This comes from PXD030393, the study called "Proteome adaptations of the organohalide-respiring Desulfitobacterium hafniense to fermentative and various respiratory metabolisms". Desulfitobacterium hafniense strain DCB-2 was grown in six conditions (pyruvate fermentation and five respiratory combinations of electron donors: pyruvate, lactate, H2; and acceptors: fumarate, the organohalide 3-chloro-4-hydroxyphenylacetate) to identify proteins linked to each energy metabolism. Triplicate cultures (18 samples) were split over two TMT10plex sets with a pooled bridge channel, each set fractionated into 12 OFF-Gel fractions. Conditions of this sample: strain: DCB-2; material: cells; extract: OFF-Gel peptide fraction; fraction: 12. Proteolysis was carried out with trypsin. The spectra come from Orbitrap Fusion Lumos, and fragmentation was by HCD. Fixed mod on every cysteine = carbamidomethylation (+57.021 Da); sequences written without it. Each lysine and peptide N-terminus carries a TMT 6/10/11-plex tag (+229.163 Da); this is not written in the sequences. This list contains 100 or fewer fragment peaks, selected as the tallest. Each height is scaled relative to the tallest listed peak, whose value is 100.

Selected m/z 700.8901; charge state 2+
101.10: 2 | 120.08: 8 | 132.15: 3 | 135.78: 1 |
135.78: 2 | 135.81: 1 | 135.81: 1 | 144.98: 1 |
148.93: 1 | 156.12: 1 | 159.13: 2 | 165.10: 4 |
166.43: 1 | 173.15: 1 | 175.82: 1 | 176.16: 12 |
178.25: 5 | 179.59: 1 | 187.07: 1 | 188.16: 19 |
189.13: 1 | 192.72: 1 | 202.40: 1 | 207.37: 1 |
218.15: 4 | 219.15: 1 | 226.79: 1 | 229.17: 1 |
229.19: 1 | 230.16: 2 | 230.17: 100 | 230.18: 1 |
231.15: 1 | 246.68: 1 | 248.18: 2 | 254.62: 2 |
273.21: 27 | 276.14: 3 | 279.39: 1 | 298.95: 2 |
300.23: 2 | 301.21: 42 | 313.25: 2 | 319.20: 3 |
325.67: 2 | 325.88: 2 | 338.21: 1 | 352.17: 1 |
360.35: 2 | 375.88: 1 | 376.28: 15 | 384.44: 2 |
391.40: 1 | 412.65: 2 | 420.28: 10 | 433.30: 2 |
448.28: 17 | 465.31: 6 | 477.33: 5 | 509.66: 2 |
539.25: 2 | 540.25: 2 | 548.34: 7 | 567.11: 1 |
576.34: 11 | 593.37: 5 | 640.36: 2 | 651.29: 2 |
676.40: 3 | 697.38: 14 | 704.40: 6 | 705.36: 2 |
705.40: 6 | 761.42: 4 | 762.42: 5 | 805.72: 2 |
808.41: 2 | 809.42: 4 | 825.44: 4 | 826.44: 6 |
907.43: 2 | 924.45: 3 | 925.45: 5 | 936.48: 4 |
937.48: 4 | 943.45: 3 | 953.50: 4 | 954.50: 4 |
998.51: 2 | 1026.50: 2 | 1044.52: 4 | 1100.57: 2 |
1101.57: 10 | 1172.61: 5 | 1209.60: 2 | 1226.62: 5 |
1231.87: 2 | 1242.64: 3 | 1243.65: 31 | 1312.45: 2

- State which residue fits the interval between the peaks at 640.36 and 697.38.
  Spacing 57.02 -> glycine (G), residue mass 57.02.

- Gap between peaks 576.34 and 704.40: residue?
  The distance between the peaks is 128.06, which fits the residue mass of glutamine (Q), 128.06.

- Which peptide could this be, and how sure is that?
  AFQQGM(diox)TK 90%

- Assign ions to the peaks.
  120.08 is F immonium | 230.17 is intact tag | 273.21 is a1 | 301.21 is b1 | 376.28 is y1 | 420.28 is a2 | 448.28 is b2 | 477.33 is y2 | 548.34 is a3 | 576.34 is b3 | 640.36 is y3 | 676.40 is a4 | 697.38 is y4 | 704.40 is b4 | 761.42 is b5 | 808.41 is y5-NH3 | 825.44 is y5 | 907.43 is b6-NH3 | 924.45 is b6 | 936.48 is y6-NH3 | 937.48 is y6-NH3+i | 953.50 is y6 | 954.50 is y6+i | 1100.57 is y7

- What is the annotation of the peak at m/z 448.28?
  mz=448.28; ion=b2; description=the first 2 residues (AF), charge 1+